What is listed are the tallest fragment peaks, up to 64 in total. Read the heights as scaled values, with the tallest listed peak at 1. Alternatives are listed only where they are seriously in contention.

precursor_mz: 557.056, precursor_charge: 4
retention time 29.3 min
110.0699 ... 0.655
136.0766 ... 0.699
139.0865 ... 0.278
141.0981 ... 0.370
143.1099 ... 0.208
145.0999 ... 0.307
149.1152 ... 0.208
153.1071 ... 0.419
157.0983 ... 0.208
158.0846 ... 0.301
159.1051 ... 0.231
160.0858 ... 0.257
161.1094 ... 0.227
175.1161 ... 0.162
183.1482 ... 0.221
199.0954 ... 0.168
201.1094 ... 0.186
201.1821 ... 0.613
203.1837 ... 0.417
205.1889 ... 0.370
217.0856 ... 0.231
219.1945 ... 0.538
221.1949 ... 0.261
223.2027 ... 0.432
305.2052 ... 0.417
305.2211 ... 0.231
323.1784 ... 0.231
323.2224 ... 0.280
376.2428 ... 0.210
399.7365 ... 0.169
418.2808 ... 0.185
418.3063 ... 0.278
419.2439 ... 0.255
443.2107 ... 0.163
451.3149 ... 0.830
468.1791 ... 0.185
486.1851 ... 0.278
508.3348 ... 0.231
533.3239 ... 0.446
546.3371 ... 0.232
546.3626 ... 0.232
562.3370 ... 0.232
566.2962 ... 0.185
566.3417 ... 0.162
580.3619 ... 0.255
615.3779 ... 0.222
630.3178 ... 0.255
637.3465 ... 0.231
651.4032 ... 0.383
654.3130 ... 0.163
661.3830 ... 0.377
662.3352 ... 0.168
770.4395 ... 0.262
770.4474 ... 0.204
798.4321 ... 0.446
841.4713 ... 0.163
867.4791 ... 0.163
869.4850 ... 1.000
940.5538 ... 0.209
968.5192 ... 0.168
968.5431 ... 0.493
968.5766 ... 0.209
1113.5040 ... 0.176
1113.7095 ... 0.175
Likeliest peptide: [+304.2054]-LDAGHAVYQVSEAEK[+304.2054] (99%)
Molecular formula: C84[13C]14H157N25[15N]2O31; Calculated monoisotopic mass: 2224.1949 Da; Matched intensity: 32%; Bonds covered: 9 of 14; Species: Felis catus
Peak identities:
* 110.0699 = Imm-H
* 136.0766 = Imm-Y
* 451.3149 = y1
* 533.3239 = b2
* 580.3619 = y2
* 651.4032 = y3
* 661.3830 = b4
* 770.4474 = a5
* 798.4321 = b5
* 867.4791 = y5
* 869.4850 = b6
* 940.5538 = a7
* 968.5431 = b7

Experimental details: This sample is of Felis catus origin. Cleaved with trypsin. Measured on TripleTOF 5600.